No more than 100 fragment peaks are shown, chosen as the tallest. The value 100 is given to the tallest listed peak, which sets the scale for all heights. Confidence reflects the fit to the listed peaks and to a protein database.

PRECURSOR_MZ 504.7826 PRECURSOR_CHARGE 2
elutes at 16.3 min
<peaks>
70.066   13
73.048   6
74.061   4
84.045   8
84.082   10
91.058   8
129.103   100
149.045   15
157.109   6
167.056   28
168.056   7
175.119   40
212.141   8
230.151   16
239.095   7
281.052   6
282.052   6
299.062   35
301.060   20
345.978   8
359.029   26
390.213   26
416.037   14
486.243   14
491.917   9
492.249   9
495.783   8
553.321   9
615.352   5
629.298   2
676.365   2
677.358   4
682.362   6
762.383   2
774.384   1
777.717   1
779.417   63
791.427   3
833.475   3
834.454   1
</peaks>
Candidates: {"TKPELQHR": "95%"}
Formula: C43H73N15O13
Matched intensity: 39%
Bonds covered: 4 of 7
From protein: Chromatin remodeling regulator CECR2 (Cecr2, E9Q2Z1)
Residues: 297-304
Taxon: Mus musculus
Identified fragments: {"70.066": "imm P", "74.061": "a1", "84.045": "imm E-H2O", "84.082": "imm K-NH3", "157.109": "y1-H2O", "175.119": "y1", "212.141": "b2-H2O", "230.151": "b2", "390.213": "y6++", "495.783": "precursor-H2O++", "553.321": "y4", "682.362": "y5", "779.417": "y6", "834.454": "b7"}

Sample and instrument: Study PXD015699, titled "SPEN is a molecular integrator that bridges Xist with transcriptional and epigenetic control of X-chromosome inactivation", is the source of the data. Sample: Mus musculus. Sample details: material: nuclear extract; extract: GFP-trap immunoprecipitate. Protease used: trypsin. Note that the data were acquired on Q Exactive HF-X with HCD fragmentation.